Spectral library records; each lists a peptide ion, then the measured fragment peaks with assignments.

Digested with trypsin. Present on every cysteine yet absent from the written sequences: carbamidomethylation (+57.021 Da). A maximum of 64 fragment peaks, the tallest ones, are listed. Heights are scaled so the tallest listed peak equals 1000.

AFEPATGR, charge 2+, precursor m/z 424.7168
131.089; 27
164.038; 27
169.098; 27 (PA internal)
173.132; 27
175.118; 27 (y1)
191.115; 263 (a2)
199.109; 27
209.095; 53
219.105; 237 (b2)
232.143; 52 (y2)
251.148; 53 (y5 2+)
277.145; 55
320.170; 53 (a3)
401.242; 53
404.234; 53 (y4)
437.238; 53
501.285; 1000 (y5)
542.302; 53
612.309; 80 (y6-H2O)
630.333; 213 (y6)
777.382; 27 (y7)
822.243; 27
838.536; 27
848.083; 62
1020.483; 28
Posterior probability: 0.99

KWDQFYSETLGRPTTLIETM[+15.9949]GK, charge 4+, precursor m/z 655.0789
120.082; 173 (Imm-F)
129.100; 139 (y1-H2O)
136.083; 137
187.107; 207 (y2-NH3)
199.077; 139
201.129; 139
215.132; 413
244.154; 139
256.147; 139
282.166; 139
283.142; 137
328.194; 170
332.160; 139
397.204; 342
415.213; 222
430.210; 139 (b3)
431.216; 141 (SETL internal)
452.211; 208 (y4)
496.283; 276
517.245; 208
558.272; 318 (b4)
578.273; 307
581.264; 655 (y5)
582.275; 102 (y5 isotope)
598.386; 173
618.377; 206
630.340; 206 (y6-CH4SO)
646.351; 310
685.405; 194
688.321; 172 (b5-NH3)
694.347; 618 (y6)
705.344; 993 (b5)
725.322; 685
732.445; 172
796.375; 877 (b13-NH3 2+)
823.432; 208 (y15-NH3 2+)
832.439; 344
850.455; 210
868.449; 348
869.411; 209
875.958; 204
878.445; 172
895.417; 285
906.431; 243
919.469; 170
955.416; 197 (b7)
962.479; 241 (b16 2+)
982.469; 548
983.523; 312
1026.545; 173
1069.563; 173
1082.591; 172
1084.470; 310 (b8)
1094.567; 243 (y19 2+)
1095.520; 137
1096.589; 114
1106.580; 139 (y10)
1166.589; 137
1168.537; 104
1319.696; 877 (y12)
1432.787; 455 (y13)
1533.836; 1000 (y14)
1749.911; 580 (y16)
1791.884; 331
Posterior probability: 0.99

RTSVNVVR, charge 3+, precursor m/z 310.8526
120.082; 270
129.105; 78
147.113; 154
169.099; 39
175.120; 116 (y1)
197.129; 65
207.036; 65
221.086; 180
227.145; 65
235.101; 65
244.165; 798
248.158; 271
258.159; 65 (b2)
263.104; 181
274.189; 187 (y2)
302.661; 142
345.187; 205 (b3)
356.164; 103
373.251; 200 (y3)
378.131; 581
379.201; 140 (y7-NH3 2+)
416.269; 91
418.266; 78
444.253; 330 (b4)
464.251; 103
470.275; 168 (y4-NH3)
474.214; 181
487.296; 296 (y4)
489.298; 116
490.311; 104
499.287; 39
508.250; 78
558.312; 103 (b5)
559.308; 103
578.290; 26
621.331; 1000
706.341; 26
716.375; 13
1449.975; 14
Posterior probability: 0.99

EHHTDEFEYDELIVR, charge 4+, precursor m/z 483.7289
120.079; 333 (Imm-F)
136.076; 333 (Imm-Y)
175.121; 492 (y1)
218.153; 333
257.151; 333
294.173; 333
332.192; 500
387.266; 992 (y3)
500.357; 825 (y4)
501.382; 333
572.217; 333
579.309; 500
594.740; 333 (b9 2+)
620.241; 333 (b5)
629.412; 492 (y5)
652.246; 333 (b10 2+)
692.421; 333
703.370; 333
713.273; 333
720.404; 992
731.294; 667 (b6-H2O)
749.289; 405 (b6)
752.393; 333
867.478; 333
878.351; 333 (b7-H2O)
924.493; 167
966.495; 1000
1025.402; 346 (b8)
1342.624; 167
1414.619; 167
1432.500; 193 (b11)
1433.544; 41
Posterior probability: 0.99